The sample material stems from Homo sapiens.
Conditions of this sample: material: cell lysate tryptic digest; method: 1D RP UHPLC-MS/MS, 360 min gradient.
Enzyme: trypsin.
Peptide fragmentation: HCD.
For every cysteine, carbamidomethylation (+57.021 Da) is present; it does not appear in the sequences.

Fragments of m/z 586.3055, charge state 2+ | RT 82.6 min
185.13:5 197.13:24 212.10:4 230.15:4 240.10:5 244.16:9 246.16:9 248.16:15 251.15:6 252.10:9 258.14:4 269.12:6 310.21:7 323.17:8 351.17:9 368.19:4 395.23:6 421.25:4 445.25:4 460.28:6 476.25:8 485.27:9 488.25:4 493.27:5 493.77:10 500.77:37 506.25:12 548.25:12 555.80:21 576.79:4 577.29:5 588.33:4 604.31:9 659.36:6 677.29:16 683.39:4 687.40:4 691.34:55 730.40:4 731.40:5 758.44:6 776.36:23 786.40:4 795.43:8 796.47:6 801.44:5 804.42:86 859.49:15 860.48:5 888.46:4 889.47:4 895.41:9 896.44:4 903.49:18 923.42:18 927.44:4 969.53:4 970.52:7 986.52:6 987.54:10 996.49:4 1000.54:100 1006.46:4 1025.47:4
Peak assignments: 246.16 y2 +AR, 476.25 y4 +TE, 604.31 y5 +Q, 691.34 y6 +S, 804.42 y7 +L, 903.49 y8 +V, 1000.54 y9 +P, 500.77 y9²⁺, 269.12 b2 +[+43.0058]-QP, 368.19 b3 +V, 252.10 b2-NH3, 351.17 b3-NH3, 197.13 int(PV), 310.21 int(PVL)
Peptide: [+43.0058]-QPVLSQTEAR (very high, 99%)
PTMs: carbamylation on the N-terminus | Theoretical neutral mass: 1170.5993 Da | Error: -2.4 ppm | Taxon: Homo sapiens | Neutral mass: 1170.596 Da | Residues whose order the peaks leave open: T7-E8, A9-R10